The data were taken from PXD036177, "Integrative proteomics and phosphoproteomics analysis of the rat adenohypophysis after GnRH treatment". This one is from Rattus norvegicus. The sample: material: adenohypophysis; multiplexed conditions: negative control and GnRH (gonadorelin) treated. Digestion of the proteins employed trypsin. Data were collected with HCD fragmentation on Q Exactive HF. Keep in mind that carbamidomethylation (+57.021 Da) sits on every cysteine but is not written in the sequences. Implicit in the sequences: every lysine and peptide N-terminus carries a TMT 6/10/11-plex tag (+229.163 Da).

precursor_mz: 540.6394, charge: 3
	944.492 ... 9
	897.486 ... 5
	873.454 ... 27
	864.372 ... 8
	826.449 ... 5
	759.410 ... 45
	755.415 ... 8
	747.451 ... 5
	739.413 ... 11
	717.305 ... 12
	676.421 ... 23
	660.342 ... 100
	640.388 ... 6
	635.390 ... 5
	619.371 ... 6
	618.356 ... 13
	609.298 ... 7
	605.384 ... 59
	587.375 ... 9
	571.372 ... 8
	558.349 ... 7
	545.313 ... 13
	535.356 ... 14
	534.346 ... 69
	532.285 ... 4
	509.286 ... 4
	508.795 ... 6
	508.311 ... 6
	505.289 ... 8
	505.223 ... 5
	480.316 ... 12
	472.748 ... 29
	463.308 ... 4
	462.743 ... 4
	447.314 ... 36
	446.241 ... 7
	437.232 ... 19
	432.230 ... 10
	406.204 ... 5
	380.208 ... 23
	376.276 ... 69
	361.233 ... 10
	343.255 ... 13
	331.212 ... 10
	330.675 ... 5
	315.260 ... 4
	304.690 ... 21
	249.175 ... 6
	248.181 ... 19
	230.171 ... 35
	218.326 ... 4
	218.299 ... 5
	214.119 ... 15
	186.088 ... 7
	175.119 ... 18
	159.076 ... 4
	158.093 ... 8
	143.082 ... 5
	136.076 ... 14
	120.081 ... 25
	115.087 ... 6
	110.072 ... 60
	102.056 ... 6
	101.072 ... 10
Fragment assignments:
115.087	int AA-28
143.082	int AA
158.093	int NA-28
159.076	int AS
186.088	int NA
214.119	int VN
230.171	tag ion
376.276	y1
432.230	b2
447.314	y2
534.346	y3
545.313	b3
587.375	y4-18
605.384	y4
660.342	b4
676.421	y5
747.451	y6
759.410	b5
873.454	b6
944.492	b7
Candidates, best first:
- SDIDVNAAASAK (99%)
Mods: only the fixed ones | Formula: C63[13C]8H120N16[15N]2O24 | Calculated monoisotopic mass: 1618.8932 Da | Precursor mass error: +2.0 ppm | Share of listed intensity explained: 53% | Bond coverage: 10 of 11 | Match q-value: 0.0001 | From protein: Cytoplasmic linker associated protein 1 (Clasp1, F1LNQ9) | Location: 600-611 | Residues the ladder does not order: S1-D2